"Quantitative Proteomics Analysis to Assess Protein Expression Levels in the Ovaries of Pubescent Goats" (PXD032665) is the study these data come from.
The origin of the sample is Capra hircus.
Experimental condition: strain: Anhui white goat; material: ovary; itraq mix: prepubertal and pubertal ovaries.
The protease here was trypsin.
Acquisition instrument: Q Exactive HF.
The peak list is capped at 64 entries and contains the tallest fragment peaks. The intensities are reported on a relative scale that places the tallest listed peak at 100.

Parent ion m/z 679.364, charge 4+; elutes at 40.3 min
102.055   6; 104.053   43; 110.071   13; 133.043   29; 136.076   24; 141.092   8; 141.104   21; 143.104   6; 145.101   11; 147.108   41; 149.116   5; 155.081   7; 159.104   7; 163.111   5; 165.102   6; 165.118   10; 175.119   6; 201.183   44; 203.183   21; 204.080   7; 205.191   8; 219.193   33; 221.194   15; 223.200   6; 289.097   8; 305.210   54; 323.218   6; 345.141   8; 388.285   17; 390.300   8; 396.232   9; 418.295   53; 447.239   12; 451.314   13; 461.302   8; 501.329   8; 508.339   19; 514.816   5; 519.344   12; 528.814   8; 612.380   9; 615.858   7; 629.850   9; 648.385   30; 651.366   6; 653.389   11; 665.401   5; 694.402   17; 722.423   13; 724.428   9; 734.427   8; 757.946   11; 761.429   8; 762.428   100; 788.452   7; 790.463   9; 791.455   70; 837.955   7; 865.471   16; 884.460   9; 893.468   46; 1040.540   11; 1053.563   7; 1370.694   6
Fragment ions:
  102.055 E immonium
  104.053 M immonium
  133.043 C(cam) immonium
  136.076 Y immonium
  155.081 int. PG
  289.097 int. C[Carbamidomethyl]AG
  305.210 intact tag
  345.141 int. TEN
  390.300 a1
  396.232 y5(2+)
  418.295 b1
  451.314 y1
  501.329 b2-18
  508.339 y2
  519.344 b2
  612.380 y6(2+)
  648.385 b3
  653.389 int. GYK[iTRAQ8plex]
  694.402 y4
  722.423 y8(2+)
  724.428 int. AGYK[iTRAQ8plex]
  757.946 y9(2+)
  762.428 b4
  791.455 y5
  837.955 y10(2+)
  865.471 a5
  893.468 b5
  1040.540 b6
Interpretation: [iTRAQ8plex]-ITENMFC[Carbamidomethyl]AGYK[iTRAQ8plex]PGEGK[iTRAQ8plex]
Match confidence: 0.99
Other contenders: -
PTMs: an iTRAQ 8-plex tag on the N-terminus, carbamidomethylation on C7, an iTRAQ 8-plex tag on K11 and an iTRAQ 8-plex tag on K16 | Chemical formula: C99[13C]21H192N29[15N]3O34S2 | Cleavages seen: 13 of 15 | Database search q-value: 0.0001 | Protein's organism: Capra hircus | Measured neutral mass: 2713.427 Da | Order taken from the database: G9-Y10, G13-E14